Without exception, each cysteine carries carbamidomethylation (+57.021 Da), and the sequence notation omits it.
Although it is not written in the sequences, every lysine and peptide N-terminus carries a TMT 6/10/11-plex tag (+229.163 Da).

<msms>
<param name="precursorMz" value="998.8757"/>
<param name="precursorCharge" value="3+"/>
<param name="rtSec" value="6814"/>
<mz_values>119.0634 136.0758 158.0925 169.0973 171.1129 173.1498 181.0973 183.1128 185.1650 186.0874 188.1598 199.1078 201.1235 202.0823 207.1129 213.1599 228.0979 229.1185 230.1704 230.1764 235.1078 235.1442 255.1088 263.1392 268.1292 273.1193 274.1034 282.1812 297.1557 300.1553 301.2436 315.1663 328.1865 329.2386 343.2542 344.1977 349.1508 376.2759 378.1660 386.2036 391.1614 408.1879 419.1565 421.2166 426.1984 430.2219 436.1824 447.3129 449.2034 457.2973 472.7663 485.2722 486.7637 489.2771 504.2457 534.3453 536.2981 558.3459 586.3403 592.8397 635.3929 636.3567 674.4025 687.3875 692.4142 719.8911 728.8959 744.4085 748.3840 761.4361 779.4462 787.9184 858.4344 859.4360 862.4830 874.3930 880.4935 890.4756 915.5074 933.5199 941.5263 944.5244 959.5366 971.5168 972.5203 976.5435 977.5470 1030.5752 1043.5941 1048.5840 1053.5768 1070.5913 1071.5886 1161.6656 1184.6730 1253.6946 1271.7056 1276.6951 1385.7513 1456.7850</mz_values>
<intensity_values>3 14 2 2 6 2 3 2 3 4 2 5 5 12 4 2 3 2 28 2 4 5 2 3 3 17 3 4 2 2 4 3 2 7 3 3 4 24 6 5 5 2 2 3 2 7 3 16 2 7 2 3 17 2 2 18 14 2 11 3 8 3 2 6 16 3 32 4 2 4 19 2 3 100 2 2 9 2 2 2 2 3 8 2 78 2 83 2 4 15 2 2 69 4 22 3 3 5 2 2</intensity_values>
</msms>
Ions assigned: 136.0758 Y immonium | 158.0925 internal NA-28 | 169.0973 internal AP | 171.1129 internal PT-28 | 181.0973 internal PT-18 | 183.1128 internal IS-18 | 185.1650 internal IV-28 | 186.0874 internal NA | 199.1078 internal PT | 201.1235 internal IS | 202.0823 internal SN | 207.1129 internal AY-28 | 213.1599 internal IV | 229.1185 internal DI | 230.1704 tag ion | 235.1078 internal AY | 235.1442 internal YV-28 | 255.1088 internal SNA-18 | 263.1392 internal YV | 273.1193 internal SNA | 274.1034 internal TGD | 282.1812 internal LAP | 297.1557 internal ISN-18 | 300.1553 internal DLA | 301.2436 a1 | 315.1663 internal ISN | 328.1865 internal DIV | 329.2386 b1 | 349.1508 internal NAY | 376.2759 y1 | 378.1660 internal YVD | 386.2036 internal ISNA | 436.1824 internal SNAY | 447.3129 y2 | 449.2034 internal AYVD | 457.2973 b2 | 489.2771 y8^2 | 534.3453 y3 | 558.3459 a3 | 586.3403 b3 | 635.3929 y4 | 674.4025 y5-18 | 687.3875 b4 | 692.4142 y5 | 744.4085 b5 | 761.4361 y6-18 | 779.4462 y6 | 859.4360 b6 | 862.4830 y7-18 | 880.4935 y7 | 944.5244 a7 | 959.5366 y8-18 | 972.5203 b7 | 977.5470 y8 | 1030.5752 y9-18 | 1043.5941 a8 | 1048.5840 y9 | 1053.5768 b8-18 | 1071.5886 b8 | 1161.6656 y10 | 1184.6730 b9 | 1253.6946 b10-18 | 1271.7056 b10 | 1276.6951 y11 | 1385.7513 b11 | 1456.7850 b12
Best match: VQETGDIVISNAYVDLAPTSGTSAK 0.99
Chemical formula: C125[13C]8H218N30[15N]2O45 | Calculated mass: 2993.5963 Da | Error: +3.0 ppm | Matched intensity: 83% | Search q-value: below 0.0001 | Taxon: Homo sapiens | Observed mass: 2993.605 Da

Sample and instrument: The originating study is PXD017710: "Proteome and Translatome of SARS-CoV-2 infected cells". The sample comes from Homo sapiens. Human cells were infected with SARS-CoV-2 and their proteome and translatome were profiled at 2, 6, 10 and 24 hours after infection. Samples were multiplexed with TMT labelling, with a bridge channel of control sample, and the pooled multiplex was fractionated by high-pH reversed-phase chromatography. Proteins were subjected to digestion with trypsin. Fragmentation: HCD; instrument: Q Exactive HF.